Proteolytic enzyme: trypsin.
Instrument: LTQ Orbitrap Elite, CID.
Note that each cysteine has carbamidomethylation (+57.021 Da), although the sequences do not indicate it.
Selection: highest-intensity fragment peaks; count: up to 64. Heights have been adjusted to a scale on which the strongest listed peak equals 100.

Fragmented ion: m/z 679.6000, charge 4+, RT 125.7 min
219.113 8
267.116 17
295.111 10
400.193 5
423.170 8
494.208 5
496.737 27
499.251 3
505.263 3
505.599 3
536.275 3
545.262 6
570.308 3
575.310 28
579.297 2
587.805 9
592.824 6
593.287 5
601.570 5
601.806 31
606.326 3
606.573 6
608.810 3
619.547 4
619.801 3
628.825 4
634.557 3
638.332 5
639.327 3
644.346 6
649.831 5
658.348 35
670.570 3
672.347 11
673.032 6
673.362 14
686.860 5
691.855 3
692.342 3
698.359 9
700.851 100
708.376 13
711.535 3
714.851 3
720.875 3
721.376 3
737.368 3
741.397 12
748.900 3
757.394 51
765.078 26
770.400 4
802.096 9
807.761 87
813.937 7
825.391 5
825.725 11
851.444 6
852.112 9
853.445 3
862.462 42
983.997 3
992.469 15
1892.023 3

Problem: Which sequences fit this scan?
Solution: YMQAVRQDPLLGSSETFNSFLRR [high]

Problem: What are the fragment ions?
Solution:
700.851 → y12^2+
807.761 → y21^3+
757.394 → y13^2+
862.462 → y15^2+
658.348 → b11^2+
601.806 → b10^2+
575.310 → y15^3+
496.737 → b8^2+
765.078 → y20^3+
267.116 → a2
992.469 → b8
708.376 → y18^3+
741.397 → y19^3+
672.347 → y11^2+
295.111 → b2
423.170 → b3
813.937 → y14^2+
545.262 → b9^2+
851.444 → y22^3+
494.208 → b4
400.193 → internal RQD
686.860 → b12^2+
649.831 → b11-NH3^2+
628.825 → y10^2+
505.599 → y13^3+ iso1
505.263 → y13^3+
691.855 → y12-H2O^2+
721.376 → b13-H2O^2+
983.997 → y17^2+
692.342 → y12-NH3^2+